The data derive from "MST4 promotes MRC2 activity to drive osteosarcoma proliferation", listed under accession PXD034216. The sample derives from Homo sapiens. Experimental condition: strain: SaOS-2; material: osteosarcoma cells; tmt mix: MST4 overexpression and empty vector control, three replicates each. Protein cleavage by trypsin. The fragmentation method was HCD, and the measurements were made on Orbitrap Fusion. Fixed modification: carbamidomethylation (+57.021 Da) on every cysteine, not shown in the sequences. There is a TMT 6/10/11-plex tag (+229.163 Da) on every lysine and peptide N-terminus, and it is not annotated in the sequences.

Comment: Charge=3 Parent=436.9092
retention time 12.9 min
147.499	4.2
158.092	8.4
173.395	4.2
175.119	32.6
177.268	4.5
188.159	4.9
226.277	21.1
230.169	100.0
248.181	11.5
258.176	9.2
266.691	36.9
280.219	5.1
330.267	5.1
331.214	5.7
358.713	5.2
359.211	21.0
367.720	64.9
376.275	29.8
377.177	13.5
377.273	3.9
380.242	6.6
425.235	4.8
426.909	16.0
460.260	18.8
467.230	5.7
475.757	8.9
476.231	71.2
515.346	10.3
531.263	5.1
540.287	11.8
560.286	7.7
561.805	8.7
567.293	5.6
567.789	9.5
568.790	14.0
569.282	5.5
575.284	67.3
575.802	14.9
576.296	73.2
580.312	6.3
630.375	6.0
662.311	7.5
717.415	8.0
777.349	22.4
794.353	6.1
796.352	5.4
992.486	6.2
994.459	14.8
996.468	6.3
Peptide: ETDSDRK
Confidence: 0.99
Modified residues: only the fixed ones
Elemental formula: C48[13C]8H95N13[15N]2O20
Bonds covered: 6 of 6
Source protein: RNA-binding protein 6 (RBM6, P78332)
Residues the ladder does not order: none
Identified fragments: 230.169 cleaved tag; 258.176 y2-NH3++; 266.691 y2++; 331.214 a1; 358.713 y4-H2O++; 359.211 b1; 367.720 y4++; 376.275 y1; 425.235 y5++; 460.260 b2; 467.230 b6++; 475.757 y6++; 515.346 y2-NH3; 575.284 b3; 630.375 y3-NH3; 662.311 b4; 777.349 b5